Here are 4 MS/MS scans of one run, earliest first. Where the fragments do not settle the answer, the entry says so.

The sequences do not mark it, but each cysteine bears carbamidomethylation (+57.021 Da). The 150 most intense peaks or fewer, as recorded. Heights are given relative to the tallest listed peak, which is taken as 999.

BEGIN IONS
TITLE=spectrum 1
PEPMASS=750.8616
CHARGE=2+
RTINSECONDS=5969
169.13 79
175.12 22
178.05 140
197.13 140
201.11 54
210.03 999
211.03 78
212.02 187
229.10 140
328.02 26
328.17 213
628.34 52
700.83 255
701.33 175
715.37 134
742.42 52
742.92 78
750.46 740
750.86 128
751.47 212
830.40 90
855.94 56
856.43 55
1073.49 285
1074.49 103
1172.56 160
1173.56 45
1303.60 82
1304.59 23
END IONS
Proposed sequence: VPMVNEDSPINER with an M+1 precursor
Match probability: 0.50
Other candidates: VPMVNEDSPLNER with an M+1 precursor (0.50)
Leucine and isoleucine cannot be told apart here.
Precursor neutral mass: 1499.709 Da (M+1 peak)
Fragment assignments, taking the likeliest candidate: 1073.49 y9, 700.83 y12^2, 328.17 b3, 701.33 y12^2 iso1, 1172.56 y10, 197.13 b2, 229.10 int(PM), 715.37 y6, 1074.49 y9 iso1, 830.40 y7, 1303.60 y11, 169.13 a2, 201.11 int(PM-CO), 628.34 y5, 1173.56 y10 iso1, 175.12 y1

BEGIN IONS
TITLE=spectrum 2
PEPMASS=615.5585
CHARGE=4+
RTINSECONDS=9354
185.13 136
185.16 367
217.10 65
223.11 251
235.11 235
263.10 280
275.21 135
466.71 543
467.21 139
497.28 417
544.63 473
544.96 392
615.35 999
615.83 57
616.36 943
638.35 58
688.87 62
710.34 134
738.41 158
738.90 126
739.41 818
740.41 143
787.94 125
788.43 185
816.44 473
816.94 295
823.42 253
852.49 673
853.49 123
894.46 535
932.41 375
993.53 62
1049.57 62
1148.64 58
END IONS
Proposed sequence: FDSYQNEVVTHFNSTAMLVKK with an M+1 precursor
Match probability: 0.90
Chemical formula: C110H168N28O34S
Bond coverage: 6 of 20
Species: Pseudomonas putida
Precursor neutral mass: 2458.205 Da (M+1 peak)
Residues the ladder does not order: F1-D2, S3-E7, H11-V19
Fragment assignments: 263.10 b2, 235.11 a2, 738.41 y13^2, 275.21 y2, 787.94 y14^2, 688.87 y12^2, 638.35 y11^2

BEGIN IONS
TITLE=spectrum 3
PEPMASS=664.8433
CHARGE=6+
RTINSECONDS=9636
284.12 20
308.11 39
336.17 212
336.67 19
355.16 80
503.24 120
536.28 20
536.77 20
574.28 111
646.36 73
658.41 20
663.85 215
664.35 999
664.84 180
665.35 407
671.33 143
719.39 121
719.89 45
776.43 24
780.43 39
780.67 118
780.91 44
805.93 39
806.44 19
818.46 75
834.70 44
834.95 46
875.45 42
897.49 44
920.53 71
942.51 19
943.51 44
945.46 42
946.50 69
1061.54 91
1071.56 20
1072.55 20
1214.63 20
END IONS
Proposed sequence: DVSALYDTPVTRPVVPAVAAAHDEVRPVEVSAPAACPR with an M+1 precursor
Match probability: 0.60
Precursor neutral mass: 3983.016 Da (M+1 peak)
Fragment assignments: 336.17 y6^2, 671.33 y6, 503.24 y4, 574.28 y5, 355.16 b4-H2O, 945.46 y17^2, 284.12 b3-H2O, 336.67 y6^2 iso1

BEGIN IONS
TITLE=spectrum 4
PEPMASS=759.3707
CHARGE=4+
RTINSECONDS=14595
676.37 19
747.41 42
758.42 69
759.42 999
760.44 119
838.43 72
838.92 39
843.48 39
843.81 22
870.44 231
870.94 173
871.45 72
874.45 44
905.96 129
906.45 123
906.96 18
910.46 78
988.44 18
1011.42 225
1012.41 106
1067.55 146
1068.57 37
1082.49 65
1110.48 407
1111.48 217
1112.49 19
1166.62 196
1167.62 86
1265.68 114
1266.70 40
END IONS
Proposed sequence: AYDADRDGFVIAGGGGM(+15.99)VVVEELEHALAR with an M+1 precursor
Match probability: 0.90
Chemical formula: C131H205N37O44S
Bond coverage: 7 of 28
Species: Pseudomonas putida
Precursor neutral mass: 3033.454 Da (M+1 peak)
Residues the ladder does not order: A1-F9, G13-V18, E21-R29
Fragment assignments: 1110.48 b10, 870.44 y17^2, 1011.42 b9, 1111.48 b10 iso1, 1166.62 y10, 870.94 y17^2 iso1, 1067.55 y9, 905.96 y18^2, 906.45 y18^2 iso1, 1265.68 y11, 1012.41 b9 iso1, 1167.62 y10 iso1, 871.45 y17^2 iso2, 1082.49 a10, 906.96 y18^2 iso2

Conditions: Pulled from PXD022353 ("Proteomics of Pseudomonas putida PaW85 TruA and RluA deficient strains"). In terms of species, the sample is from Pseudomonas putida KT2440. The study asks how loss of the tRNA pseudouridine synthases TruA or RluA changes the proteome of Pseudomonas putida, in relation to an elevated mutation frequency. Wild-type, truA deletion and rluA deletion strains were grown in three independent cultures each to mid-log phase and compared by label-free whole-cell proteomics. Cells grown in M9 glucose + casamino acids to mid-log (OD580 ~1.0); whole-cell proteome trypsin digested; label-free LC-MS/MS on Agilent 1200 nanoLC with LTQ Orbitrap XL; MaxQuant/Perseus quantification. Recorded for this sample: strain: PaW85 (KT2440 isogenic); material: whole cells; genotype: wild type; medium: M9 glucose + casamino acids; time: mid-log phase. Digest: trypsin. Analysis was carried out on LTQ Orbitrap XL.